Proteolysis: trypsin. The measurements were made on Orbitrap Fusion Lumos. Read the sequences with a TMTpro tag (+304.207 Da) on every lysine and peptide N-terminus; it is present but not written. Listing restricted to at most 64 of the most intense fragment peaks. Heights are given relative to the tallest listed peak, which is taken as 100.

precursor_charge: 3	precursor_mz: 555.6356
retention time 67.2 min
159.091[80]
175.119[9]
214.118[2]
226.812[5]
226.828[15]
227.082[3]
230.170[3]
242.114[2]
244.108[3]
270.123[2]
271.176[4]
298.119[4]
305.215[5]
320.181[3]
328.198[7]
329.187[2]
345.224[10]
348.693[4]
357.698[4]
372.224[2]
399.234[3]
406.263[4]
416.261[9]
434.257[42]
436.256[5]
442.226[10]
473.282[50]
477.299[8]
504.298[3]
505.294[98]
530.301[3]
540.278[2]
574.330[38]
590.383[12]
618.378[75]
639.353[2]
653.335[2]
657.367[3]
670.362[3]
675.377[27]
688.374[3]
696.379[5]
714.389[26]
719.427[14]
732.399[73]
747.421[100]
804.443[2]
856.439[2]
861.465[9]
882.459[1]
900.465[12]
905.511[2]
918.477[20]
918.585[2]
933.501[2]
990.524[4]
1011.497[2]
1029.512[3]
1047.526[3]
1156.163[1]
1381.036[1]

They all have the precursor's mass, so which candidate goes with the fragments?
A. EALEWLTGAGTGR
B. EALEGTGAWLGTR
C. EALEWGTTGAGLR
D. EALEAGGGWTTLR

C, sequence EALEWGTTGAGLR. For the b and y ions, the match counts are 9 for A, 9 for B, 15 for C and 7 for D.

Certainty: 99%
Labelled peaks:
175.119: y1
345.224: y3
416.261: y4
473.282: y5
574.330: y6
675.377: y7
732.399: y8
918.477: y9
1047.526: y10
434.257: b1
505.294: b2
618.378: b3
747.421: b4
933.501: b5
990.524: b6
271.176: y2-NH3
328.198: y3-NH3
399.234: y4-NH3
657.367: y7-H2O
329.187: y7-H2O++
714.389: y8-H2O
357.698: y8-H2O++
900.465: y9-H2O
1029.512: y10-H2O
406.263: a1
477.299: a2
590.383: a3
719.427: a4
244.108: int. WG
159.091: immonium W
305.215: cleaved tag